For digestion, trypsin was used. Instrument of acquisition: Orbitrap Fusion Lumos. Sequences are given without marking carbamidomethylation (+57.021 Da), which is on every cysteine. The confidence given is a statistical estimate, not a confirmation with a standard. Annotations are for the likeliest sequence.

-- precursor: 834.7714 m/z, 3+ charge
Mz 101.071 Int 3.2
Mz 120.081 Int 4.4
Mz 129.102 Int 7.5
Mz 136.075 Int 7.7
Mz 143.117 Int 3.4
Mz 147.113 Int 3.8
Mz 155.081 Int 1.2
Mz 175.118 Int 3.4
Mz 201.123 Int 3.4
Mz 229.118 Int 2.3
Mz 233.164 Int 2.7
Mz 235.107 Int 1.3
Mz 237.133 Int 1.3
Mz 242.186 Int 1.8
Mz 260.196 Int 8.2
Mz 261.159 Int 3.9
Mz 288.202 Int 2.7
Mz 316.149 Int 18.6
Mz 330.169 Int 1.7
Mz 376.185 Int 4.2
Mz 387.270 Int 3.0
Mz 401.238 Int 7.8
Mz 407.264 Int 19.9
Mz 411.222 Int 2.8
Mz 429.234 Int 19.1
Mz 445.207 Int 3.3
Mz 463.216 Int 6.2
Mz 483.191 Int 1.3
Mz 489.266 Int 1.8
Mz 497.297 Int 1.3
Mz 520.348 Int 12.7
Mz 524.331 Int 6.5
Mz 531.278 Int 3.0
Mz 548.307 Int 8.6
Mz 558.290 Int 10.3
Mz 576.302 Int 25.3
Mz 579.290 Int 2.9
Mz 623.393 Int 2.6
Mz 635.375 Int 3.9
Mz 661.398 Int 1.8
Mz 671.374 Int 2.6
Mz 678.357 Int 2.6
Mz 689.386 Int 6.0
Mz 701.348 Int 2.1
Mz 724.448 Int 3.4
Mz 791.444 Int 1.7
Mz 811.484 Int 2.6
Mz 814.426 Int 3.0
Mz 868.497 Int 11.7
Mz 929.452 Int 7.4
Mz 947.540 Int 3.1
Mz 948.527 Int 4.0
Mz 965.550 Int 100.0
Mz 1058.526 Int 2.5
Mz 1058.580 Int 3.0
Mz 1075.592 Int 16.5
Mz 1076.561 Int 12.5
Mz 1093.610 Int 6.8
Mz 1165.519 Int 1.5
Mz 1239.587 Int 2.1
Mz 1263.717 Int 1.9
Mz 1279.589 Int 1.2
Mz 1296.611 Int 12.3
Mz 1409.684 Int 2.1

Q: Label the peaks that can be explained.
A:
  101.071 imm. Q
  120.081 imm. F
  136.075 imm. Y
  155.081 int PG
  175.118 y1+
  201.123 int TV
  229.118 int LD
  237.133 int VH
  242.186 b2+
  288.202 y2+
  376.185 int LDF
  387.270 y3+
  524.331 y4+
  579.290 int PGSTVH
  623.393 y5+
  701.348 b6+
  724.448 y6+
  811.484 y7+
  814.426 b7+
  868.497 y8+
  929.452 b8+
  947.540 y9-H2O+
  948.527 y9-NH3+
  965.550 y9+
  1058.526 b19++
  1075.592 y10-H2O+
  1093.610 y10+
  1239.587 b10+
  1263.717 y12+
  1279.589 b11-NH3+
  1296.611 b11+
  1409.684 b12+

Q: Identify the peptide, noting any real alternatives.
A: {"LKDDQTLDFYGIQPGSTVHVLR": "confident"}